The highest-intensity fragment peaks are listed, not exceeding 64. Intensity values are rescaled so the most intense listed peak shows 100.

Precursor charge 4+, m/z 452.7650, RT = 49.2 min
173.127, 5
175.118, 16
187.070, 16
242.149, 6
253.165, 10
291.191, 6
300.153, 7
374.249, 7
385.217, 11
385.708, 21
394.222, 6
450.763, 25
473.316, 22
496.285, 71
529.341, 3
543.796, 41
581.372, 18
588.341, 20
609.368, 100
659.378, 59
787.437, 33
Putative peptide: LRPELLGEIQADVAKR
How sure: 99%
Mods: none
Formula: C79H138N24O24
Monoisotopic mass: 1807.0316 Da
Precursor error: -0.4 ppm
Intensity explained: 97%
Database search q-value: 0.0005
Residues whose order the peaks leave open: L1-E4, G7-E8, A14-K15
Peak labels: y1 at 175.118; internal GE at 187.070; internal IQ at 242.149; b2-NH3 at 253.165; internal LGE at 300.153; y3 at 374.249; y7-H2O(2+) at 385.217; y7-NH3(2+) at 385.708; y7(2+) at 394.222; y8(2+) at 450.763; y4 at 473.316; b4 at 496.285; y10(2+) at 543.796; a5 at 581.372; y5 at 588.341; b5 at 609.368; y6 at 659.378; y7 at 787.437

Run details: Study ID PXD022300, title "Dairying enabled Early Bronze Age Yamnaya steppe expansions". Sample details: organism: Homo sapiens; material: dental calculus (ancient). Enzyme used for proteolysis: trypsin. What were the spectra measured on? Q Exactive HF.